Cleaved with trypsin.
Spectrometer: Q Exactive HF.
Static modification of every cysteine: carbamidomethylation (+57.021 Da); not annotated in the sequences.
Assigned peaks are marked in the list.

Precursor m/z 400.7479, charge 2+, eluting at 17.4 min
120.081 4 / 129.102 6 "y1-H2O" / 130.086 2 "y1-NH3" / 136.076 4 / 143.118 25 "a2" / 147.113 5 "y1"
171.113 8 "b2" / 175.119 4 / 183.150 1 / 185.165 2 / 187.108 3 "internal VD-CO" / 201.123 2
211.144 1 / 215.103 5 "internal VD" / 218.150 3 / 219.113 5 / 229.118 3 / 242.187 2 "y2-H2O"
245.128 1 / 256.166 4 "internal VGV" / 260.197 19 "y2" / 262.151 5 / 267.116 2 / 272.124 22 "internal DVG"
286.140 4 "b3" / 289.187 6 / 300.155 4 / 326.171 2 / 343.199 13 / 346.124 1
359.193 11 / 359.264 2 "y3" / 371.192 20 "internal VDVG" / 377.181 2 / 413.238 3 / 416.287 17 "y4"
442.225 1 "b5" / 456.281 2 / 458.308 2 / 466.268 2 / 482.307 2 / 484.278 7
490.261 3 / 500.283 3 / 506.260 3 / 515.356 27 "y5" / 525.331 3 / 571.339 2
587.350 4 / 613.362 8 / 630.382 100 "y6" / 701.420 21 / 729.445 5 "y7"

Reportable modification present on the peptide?
Nope.

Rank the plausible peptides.
AVDVGVLK - 99%